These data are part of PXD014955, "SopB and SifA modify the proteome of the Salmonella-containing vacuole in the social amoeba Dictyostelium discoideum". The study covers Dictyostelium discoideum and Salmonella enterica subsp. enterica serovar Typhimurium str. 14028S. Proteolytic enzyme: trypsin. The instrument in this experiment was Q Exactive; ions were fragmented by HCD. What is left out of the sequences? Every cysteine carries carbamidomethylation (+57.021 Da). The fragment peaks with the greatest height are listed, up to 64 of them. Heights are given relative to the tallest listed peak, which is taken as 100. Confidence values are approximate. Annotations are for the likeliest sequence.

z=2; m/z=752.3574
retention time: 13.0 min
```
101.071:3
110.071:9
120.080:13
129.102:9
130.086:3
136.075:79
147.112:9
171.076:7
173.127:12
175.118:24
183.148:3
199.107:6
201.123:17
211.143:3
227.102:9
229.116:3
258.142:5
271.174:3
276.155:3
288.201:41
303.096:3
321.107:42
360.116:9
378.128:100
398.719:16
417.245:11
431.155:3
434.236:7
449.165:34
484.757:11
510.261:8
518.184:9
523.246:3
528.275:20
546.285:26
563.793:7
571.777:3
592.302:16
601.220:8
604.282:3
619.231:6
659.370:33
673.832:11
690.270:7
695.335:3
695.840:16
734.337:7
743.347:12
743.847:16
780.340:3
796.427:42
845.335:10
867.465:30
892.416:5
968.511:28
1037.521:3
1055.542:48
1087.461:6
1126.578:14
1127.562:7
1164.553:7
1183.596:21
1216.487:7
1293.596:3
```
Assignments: 175.118 y1 | 288.201 y2 | 417.245 y3 | 546.285 y4 | 659.370 y5 | 796.427 y6 | 398.719 y6(2+) | 867.465 y7 | 434.236 y7(2+) | 968.511 y8 | 484.757 y8(2+) | 1055.542 y9 | 528.275 y9(2+) | 1126.578 y10 | 563.793 y10(2+) | 1183.596 y11 | 592.302 y11(2+) | 673.832 y12(2+) | 321.107 b2 | 378.128 b3 | 449.165 b4 | 845.335 b8 | 1087.461 b10 | 271.174 y2-17 | 303.096 b2-18 | 360.116 b3-18 | 431.155 b4-18 | 518.184 b5-18 | 619.231 b6-18 | 690.270 b7-18 | 743.347 p-18(2+) | 743.847 p-17(2+) | 110.071 imm. H | 136.075 imm. Y
Likeliest peptide: (fo)-EYGASTAHLEELR (90%)
Monoisotopic mass: 1502.7001 Da; Share of listed intensity explained: 80%; Bond coverage: 12 of 12; Source protein: ATP synthase F(1) complex catalytic subunit beta, mitochondrial (atp5f1b, Q55CS9); Taxon: Dictyostelium discoideum; Precursor neutral mass: 1502.700 Da; Order not shown by the fragments: none